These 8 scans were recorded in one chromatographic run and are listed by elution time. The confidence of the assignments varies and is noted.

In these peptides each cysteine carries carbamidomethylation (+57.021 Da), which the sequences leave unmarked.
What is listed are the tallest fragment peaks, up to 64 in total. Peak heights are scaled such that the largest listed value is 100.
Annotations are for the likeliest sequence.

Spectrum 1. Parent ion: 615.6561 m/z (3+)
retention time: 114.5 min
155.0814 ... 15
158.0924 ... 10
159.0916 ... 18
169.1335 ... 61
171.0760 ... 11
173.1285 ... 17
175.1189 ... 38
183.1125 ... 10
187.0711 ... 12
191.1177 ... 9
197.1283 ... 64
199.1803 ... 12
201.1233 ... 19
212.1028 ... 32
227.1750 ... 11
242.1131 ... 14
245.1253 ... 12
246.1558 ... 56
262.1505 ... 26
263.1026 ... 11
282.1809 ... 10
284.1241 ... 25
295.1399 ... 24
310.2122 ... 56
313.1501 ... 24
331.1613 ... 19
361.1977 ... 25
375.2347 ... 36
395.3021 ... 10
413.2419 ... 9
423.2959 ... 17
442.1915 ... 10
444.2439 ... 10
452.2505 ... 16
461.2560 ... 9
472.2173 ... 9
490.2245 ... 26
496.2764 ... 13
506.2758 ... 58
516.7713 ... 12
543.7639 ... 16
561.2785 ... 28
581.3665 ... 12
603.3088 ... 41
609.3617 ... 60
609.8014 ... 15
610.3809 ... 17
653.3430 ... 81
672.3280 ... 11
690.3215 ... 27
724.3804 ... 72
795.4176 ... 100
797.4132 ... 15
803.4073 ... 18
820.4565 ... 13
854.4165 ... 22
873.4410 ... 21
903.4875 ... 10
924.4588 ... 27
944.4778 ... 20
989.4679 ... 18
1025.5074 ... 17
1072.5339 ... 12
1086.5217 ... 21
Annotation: 175.12 [y1] | 246.16 [y2] | 490.22 [y4] | 603.31 [y5] | 873.44 [y8] | 944.48 [y9] | 1072.53 [y10] | 201.12 [b2] | 672.33 [b6] | 158.09 [y1-NH3] | 472.22 [y4-H2O] | 183.11 [b2-H2O] | 282.18 [b3-H2O] | 173.13 [a2] | 159.09 [imm. W]
ID: VTVADWVQAGNVIEDAR with an M+2 precursor
Certainty: 90%
Theoretical neutral mass: 1841.9272 Da | Backbone bonds with an ion: 9 of 16
Probably mixed in: PVLLGEPNTEAAFMLSR, charge 3, m/z 615.66; its peaks: 197.13 [b2] | 262.15 [y2] | 310.21 [b3] | 375.23 [y3] | 423.30 [b4] | 506.28 [y4] | 609.36 [b6] | 653.34 [y5] | 724.38 [y6] | 795.42 [y7] | 820.46 [b8] | 924.46 [y8] | 1025.51 [y9]

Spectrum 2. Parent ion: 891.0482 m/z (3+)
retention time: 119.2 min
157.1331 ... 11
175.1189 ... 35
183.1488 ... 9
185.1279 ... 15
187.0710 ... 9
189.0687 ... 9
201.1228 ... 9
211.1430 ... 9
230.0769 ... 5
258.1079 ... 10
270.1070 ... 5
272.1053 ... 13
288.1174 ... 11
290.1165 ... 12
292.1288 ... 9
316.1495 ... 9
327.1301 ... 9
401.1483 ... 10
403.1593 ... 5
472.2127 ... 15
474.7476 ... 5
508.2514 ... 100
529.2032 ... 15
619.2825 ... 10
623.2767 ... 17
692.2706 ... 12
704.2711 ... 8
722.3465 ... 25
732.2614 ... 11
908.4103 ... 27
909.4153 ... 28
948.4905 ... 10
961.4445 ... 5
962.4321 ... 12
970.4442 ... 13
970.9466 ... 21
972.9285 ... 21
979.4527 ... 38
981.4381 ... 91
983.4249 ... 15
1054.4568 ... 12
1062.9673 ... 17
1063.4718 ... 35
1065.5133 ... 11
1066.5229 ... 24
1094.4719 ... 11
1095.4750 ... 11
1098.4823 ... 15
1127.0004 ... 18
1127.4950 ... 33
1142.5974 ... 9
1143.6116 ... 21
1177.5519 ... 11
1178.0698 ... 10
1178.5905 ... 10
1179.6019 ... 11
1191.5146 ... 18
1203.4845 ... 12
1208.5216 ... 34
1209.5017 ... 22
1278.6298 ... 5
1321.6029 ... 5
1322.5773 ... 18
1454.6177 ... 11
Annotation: nothing assigned
ID: no reliable match

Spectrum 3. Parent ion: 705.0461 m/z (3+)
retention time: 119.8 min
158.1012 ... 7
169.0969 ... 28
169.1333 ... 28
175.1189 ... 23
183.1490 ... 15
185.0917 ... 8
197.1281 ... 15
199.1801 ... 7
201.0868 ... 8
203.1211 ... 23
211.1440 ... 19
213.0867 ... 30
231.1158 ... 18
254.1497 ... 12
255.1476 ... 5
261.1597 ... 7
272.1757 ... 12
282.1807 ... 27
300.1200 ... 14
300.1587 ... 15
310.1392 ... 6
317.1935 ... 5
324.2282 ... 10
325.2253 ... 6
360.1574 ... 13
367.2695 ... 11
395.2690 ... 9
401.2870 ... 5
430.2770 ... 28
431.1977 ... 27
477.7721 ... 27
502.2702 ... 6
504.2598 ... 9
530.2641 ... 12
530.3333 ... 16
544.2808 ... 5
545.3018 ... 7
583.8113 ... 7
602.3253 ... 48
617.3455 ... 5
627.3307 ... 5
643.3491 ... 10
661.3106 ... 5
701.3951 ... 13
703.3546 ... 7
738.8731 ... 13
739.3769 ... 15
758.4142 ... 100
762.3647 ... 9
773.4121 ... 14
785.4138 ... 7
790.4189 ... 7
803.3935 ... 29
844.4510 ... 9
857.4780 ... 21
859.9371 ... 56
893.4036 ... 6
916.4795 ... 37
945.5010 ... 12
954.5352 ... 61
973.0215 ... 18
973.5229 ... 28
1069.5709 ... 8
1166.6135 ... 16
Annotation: nothing assigned
ID: not identified

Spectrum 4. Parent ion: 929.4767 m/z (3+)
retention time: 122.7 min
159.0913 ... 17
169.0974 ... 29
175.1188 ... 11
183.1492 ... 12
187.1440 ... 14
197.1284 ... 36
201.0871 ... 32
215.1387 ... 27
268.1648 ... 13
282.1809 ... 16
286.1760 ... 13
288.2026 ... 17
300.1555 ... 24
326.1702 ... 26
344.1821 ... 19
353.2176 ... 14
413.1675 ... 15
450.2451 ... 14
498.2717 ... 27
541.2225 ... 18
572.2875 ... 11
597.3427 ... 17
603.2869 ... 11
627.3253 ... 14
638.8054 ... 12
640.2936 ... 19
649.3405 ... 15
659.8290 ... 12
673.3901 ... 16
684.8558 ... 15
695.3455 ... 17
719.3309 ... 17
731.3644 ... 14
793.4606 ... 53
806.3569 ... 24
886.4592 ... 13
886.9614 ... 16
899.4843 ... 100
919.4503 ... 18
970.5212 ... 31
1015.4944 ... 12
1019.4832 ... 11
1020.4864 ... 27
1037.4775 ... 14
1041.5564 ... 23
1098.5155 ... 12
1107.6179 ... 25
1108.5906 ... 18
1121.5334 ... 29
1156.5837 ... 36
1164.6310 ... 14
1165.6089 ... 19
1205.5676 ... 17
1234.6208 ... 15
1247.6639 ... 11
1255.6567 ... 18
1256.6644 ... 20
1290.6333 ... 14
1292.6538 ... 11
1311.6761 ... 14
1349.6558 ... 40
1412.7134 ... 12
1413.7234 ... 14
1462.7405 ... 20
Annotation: 673.39 [y6] | 899.48 [y8] | 450.25 [y8(2+)] | 970.52 [y9] | 1041.56 [y10] | 1156.58 [y11] | 1255.66 [y12] | 215.14 [b2] | 344.18 [b3] | 572.29 [b5] | 1037.48 [b9] | 1205.57 [b11] | 197.13 [b2-H2O] | 326.17 [b3-H2O] | 187.14 [a2] | 282.18 [internal-IPA] | 353.22 [internal-PALA] | 413.17 [internal-PEGE] | 541.22 [internal-PEGEQ] | 640.29 [internal-PEGEQV] | 1256.66 [y12 isotope]
ID: LTELDSQDIPALAAAVDAAPEGEQVIK plus a sodium ion in place of a proton (+21.982 Da), site not determined
Certainty: 40%

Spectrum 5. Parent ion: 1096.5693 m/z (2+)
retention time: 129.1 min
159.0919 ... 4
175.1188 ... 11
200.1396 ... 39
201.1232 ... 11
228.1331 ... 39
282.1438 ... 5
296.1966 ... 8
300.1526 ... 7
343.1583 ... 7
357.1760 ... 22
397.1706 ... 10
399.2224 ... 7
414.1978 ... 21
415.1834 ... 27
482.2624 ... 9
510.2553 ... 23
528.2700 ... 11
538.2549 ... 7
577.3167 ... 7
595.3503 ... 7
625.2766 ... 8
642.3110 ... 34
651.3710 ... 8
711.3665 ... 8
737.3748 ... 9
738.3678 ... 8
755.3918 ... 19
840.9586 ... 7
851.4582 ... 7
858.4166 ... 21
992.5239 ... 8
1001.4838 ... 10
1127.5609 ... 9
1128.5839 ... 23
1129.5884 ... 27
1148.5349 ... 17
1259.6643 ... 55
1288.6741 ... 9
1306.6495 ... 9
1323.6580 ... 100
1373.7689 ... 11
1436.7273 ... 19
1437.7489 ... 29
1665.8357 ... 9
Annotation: 651.37 [y5] | 992.52 [y9] | 1323.66 [y12] | 1436.73 [y13] | 228.13 [b2] | 357.18 [b3] | 414.20 [b4] | 642.31 [b6] | 755.39 [b7] | 1259.66 [y12-CH4SO] | 1306.65 [y12-NH3] | 397.17 [b4-NH3] | 510.26 [b5-NH3] | 625.28 [b6-NH3] | 737.37 [b7-H2O] | 738.37 [b7-NH3] | 851.46 [b8-NH3] | 200.14 [a2] | 282.14 [internal-IEG-H2O] | 300.15 [internal-IEG] | 399.22 [internal-GLDI] | 415.18 [internal-EGLD]
ID: NIEGLDILPSM(+15.99)GANVYDILK with an M+1 precursor
Certainty: 90%
Theoretical neutral mass: 2190.1242 Da | Backbone bonds with an ion: 8 of 19

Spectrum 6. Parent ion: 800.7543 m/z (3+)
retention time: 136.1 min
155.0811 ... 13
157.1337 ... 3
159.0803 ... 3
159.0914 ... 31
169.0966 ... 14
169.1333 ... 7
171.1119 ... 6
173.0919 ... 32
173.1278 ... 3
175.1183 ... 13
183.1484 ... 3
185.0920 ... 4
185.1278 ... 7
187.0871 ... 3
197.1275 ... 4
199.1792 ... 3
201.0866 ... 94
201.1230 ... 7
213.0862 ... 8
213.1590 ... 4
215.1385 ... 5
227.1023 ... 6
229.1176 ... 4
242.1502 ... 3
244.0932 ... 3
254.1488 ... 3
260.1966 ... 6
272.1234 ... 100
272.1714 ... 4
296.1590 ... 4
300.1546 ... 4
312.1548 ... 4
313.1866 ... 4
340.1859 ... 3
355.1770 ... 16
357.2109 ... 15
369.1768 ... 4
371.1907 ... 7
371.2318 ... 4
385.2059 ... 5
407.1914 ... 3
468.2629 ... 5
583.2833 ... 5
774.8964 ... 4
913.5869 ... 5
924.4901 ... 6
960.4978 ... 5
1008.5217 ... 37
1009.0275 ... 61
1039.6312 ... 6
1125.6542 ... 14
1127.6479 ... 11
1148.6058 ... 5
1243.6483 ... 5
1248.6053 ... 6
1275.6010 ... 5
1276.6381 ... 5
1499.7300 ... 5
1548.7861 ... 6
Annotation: 260.20 [y2] | 1125.65 [y10] | 1548.79 [y14] | 774.90 [y14(2+)] | 1008.52 [y18(2+)] | 201.09 [b2] | 272.12 [b3] | 385.21 [b4] | 1275.60 [b12] | 371.23 [y3-H2O] | 173.09 [a2] | 357.21 [a4] | 157.13 [internal-AL-CO] | 169.10 [internal-PA] | 171.11 [internal-VA] | 185.09 [internal-PD-CO] | 185.13 [internal-AL] | 213.09 [internal-PD] | 242.15 [internal-LQ] | 312.15 [internal-PDV] | 355.18 [internal-PAW] | 371.19 [internal-LQE] | 468.26 [internal-LPAW] | 159.09 [imm. W] | 1009.03 [y18(2+) isotope]
ID: AEALPAWLDSAQPDVALLQEIK with a sodium ion in place of a proton (+21.982 Da) (unlocalised)
Certainty: 40%

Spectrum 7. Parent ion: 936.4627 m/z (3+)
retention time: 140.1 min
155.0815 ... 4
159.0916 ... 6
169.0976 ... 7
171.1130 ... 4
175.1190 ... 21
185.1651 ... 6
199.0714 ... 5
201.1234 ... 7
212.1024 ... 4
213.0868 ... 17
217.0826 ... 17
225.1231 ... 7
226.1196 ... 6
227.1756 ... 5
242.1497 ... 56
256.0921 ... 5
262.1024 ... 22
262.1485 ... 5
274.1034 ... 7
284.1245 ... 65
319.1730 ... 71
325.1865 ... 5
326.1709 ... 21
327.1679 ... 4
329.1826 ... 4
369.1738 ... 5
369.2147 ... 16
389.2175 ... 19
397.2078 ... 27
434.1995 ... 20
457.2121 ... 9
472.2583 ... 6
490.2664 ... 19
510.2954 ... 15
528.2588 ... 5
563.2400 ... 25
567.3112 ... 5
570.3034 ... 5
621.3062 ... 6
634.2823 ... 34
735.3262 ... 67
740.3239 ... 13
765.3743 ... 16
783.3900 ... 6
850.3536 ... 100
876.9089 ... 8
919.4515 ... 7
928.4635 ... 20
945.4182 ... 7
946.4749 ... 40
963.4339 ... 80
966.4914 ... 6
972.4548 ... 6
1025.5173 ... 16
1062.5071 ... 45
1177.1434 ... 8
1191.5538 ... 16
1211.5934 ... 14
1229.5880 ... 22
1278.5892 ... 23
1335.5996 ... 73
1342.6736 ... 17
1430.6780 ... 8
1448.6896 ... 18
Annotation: 175.12 [y1] | 262.15 [y2] | 319.17 [y3] | 434.20 [y4] | 563.24 [y5] | 634.28 [y6] | 735.33 [y7] | 850.35 [y8] | 963.43 [y9] | 1062.51 [y10] | 1191.55 [y11] | 1278.59 [y12] | 1335.60 [y13] | 1448.69 [y14] | 242.15 [b2] | 389.22 [b3] | 490.27 [b4] | 945.42 [y9-H2O] | 1430.68 [y14-H2O] | 225.12 [b2-NH3] | 472.26 [b4-H2O] | 169.10 [internal-PA] | 171.11 [internal-LG] | 199.07 [internal-SE-H2O] | 213.09 [internal-PD] | 217.08 [internal-SE] | 227.18 [internal-IL] | 256.09 [internal-GSE-H2O] | 274.10 [internal-GSE] | 284.12 [internal-PAD] | 326.17 [internal-PDL] | 397.21 [internal-PADI] | 510.30 [internal-PADIL] | 567.31 [internal-PADILG]
ID: IQFTPDLM(+15.99)PADILGSEVLDTAEDGSR with an M+1 precursor
Certainty: 70%
Also possible: IQFTPDLMP(+15.99)ADILGSEVLDTAEDGSR with an M+1 precursor, probability 20%
Localization is not certain.

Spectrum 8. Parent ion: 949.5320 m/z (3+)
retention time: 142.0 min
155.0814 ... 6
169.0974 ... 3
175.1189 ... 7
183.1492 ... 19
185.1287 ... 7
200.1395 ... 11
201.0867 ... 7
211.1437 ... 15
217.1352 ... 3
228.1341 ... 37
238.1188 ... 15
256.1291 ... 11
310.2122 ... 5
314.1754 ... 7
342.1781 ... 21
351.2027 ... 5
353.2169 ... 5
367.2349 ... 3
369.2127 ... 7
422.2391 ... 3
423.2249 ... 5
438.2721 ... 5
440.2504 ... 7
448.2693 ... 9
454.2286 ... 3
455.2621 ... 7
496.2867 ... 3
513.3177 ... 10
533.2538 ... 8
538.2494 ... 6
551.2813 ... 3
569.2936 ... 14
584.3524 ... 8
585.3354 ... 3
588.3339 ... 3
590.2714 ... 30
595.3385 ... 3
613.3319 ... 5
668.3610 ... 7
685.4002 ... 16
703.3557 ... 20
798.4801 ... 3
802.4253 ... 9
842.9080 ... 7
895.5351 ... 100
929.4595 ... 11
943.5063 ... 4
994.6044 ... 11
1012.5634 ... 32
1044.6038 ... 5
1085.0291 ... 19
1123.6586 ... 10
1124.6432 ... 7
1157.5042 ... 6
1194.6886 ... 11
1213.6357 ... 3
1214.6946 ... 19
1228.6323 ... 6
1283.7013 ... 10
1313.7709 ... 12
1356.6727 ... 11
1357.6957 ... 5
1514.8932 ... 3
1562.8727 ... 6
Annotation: 175.12 [y1] | 513.32 [y5] | 584.35 [y6] | 685.40 [y7] | 798.48 [y8] | 895.54 [y9] | 448.27 [y9(2+)] | 994.60 [y10] | 1123.66 [y11] | 1194.69 [y12] | 1562.87 [y16] | 1283.70 [b13] | 496.29 [y5-NH3] | 454.23 [b5-NH3] | 551.28 [b6-NH3] | 238.12 [internal-SPA-H2O] | 256.13 [internal-SPA] | 310.21 [internal-VPI] | 353.22 [internal-PALA] | 369.21 [internal-SPAL] | 440.25 [internal-PGTLA] | 569.29 [internal-PGTLAE]
ID: GVLNSPALAEIFAPGTLAEVPITAPLGAR with an M+1 precursor
Certainty: 80%
Also possible: GVLN(+0.98)SPALAEIFAPGTLAEVPITAPLGAR, probability 5%
Either deamidation, or the instrument picked a heavier isotope.

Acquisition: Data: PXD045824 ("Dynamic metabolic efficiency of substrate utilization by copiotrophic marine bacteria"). The study covers Alteromonas macleodii and Ruegeria pomeroyi DSS-3. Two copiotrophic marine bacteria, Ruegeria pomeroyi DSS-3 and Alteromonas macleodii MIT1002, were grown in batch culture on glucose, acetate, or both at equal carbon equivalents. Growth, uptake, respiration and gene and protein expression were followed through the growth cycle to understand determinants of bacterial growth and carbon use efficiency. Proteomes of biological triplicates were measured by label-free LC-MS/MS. Experimental condition: strain: DSS-3; material: cells; medium: acetate. Enzyme used for proteolysis: trypsin. Recorded on Orbitrap Fusion.